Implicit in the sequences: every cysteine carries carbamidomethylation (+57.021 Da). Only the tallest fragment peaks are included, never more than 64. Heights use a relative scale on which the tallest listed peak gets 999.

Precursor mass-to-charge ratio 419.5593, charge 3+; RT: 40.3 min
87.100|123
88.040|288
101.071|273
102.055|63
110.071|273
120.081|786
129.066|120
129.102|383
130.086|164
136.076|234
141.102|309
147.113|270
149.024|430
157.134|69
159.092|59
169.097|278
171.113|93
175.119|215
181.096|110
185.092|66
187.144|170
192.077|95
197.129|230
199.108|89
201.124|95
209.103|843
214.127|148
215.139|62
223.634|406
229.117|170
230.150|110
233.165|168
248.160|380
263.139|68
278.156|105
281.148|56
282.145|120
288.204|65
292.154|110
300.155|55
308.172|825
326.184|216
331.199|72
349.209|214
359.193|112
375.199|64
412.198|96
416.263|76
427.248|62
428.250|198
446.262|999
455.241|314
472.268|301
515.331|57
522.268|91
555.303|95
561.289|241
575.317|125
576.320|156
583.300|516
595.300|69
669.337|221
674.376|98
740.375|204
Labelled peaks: 147.113: y1; 248.160: y2; 349.209: y3; 446.262: y4; 223.634: y4(2+); 561.289: y5; 281.148: y5(2+); 674.376: y6; 209.103: b2; 308.172: b3; 455.241: b4; 583.300: b5; 292.154: b5(2+); 129.102: y1-H2O; 130.086: y1-NH3; 230.150: y2-H2O; 331.199: y3-H2O; 428.250: y4-H2O; 427.248: a4; 555.303: a5; 171.113: internal PT-CO; 181.096: internal PT-H2O; 199.108: internal PT; 201.124: internal ID-CO; 229.117: internal ID; 282.145: internal PTT-H2O; 300.155: internal PTT; 88.040: imm D; 101.071: imm Q; 110.071: imm H; 120.081: imm F
ID: AHVFQIDPTTK
Posterior probability: 0.99
Could also be: none in contention
Molecular formula: C57H89N15O17 | Calculated monoisotopic mass: 1255.6561 Da | Cleavages seen: 9 of 10 | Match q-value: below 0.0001 | Source protein: Homer protein homolog 3 (Homer3, Q99JP6) | Position in protein: 14-24 | Protein's organism: Mus musculus | Observed mass: 1255.656 Da

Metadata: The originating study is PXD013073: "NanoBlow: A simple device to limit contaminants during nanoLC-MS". The analysed material came from Mus musculus. Proteolytic enzyme: trypsin. Mass spectrometer Q Exactive, fragmentation HCD.